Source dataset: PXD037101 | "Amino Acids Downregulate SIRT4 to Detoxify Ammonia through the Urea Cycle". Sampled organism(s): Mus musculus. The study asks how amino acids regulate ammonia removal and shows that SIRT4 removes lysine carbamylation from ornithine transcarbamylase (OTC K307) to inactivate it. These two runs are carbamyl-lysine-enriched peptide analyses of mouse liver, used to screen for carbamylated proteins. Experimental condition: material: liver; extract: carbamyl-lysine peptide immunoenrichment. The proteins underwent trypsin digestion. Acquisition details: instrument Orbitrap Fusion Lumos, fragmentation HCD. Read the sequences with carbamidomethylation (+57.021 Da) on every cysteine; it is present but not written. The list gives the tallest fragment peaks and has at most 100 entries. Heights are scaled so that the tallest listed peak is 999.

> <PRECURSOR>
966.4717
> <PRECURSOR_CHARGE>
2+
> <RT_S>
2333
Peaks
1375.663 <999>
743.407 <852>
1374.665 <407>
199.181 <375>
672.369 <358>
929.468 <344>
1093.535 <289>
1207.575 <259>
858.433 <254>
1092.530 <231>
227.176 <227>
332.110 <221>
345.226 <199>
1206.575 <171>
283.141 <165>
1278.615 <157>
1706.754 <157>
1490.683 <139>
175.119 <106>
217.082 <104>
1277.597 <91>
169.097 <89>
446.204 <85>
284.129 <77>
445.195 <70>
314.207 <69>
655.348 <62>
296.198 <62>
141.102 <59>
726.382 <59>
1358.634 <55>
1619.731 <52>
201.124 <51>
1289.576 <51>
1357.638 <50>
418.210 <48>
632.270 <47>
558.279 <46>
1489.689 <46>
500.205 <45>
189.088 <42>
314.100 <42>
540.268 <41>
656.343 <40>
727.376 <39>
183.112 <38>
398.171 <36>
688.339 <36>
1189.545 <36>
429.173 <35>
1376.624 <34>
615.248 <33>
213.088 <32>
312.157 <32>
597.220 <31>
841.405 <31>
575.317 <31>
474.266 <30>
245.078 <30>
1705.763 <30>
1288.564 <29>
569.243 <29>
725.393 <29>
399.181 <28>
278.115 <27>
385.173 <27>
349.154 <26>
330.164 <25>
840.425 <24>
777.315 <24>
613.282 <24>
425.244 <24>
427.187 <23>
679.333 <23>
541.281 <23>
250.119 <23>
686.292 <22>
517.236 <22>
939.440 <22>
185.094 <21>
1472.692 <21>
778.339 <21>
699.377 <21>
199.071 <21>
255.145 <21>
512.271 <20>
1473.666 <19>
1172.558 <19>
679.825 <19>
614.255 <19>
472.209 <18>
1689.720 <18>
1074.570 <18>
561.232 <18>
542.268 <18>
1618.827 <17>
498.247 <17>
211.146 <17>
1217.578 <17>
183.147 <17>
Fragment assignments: 175.119 (y1 +R); 345.226 (y3 +GI); 474.266 (y4 +E); 575.317 (y5 +T); 672.369 (y6 +P); 743.407 (y7 +A); 858.433 (y8 +D); 929.468 (y9 +A); 1092.530 (y10 +Y); 1206.575 (y11 +N); 1277.597 (y12 +A); 1374.665 (y13 +P); 1489.689 (y14 +D); 1705.763 (y16 +SE); 227.176 (b2 +LL); 314.207 (b3 +S); 558.279 (b5 +ED); 1189.545 (b11); 1357.638 (b13 +AP); 655.348 (y6-NH3); 725.393 (y7-H2O); 726.382 (y7-NH3); 841.405 (y8-NH3); 679.333 (y13-NH3^2+); 296.198 (b3-H2O); 425.244 (b4-H2O); 540.268 (b5-H2O); 199.181 (a2); 141.102 (internal PA-CO); 169.097 (internal PA); 183.112 (internal LS-H2O); 185.094 (internal DP-CO); 189.088 (internal SE-CO); 199.071 (internal SE-H2O); 201.124 (internal LS); 213.088 (internal DP); 217.082 (internal SE); 245.078 (internal ED); 250.119 (internal NY-CO); 278.115 (internal NY); 283.141 (internal PAN); 312.157 (internal LSE-H2O); 314.100 (internal SED-H2O); 330.164 (internal LSE); 332.110 (internal SED); 349.154 (internal ANY); 385.173 (internal DAPT); 445.195 (internal LSED); 446.204 (internal PANY); 632.270 (internal PANYAD); 1093.535 (y10 isotope); 1358.634 (b13 isotope)
Peptide call: LLSEDPANYADAPTEGIR [99%]
Modifications: none
Chemical formula: C83H130N22O31
Calculated monoisotopic mass: 1930.9272 Da
Share of listed intensity explained: 67%
Cleavages seen: 15 of 17
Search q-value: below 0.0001
Protein's organism: Mus musculus
Observed mass: 1930.929 Da
Order not fixed by the main ion series: G16-I17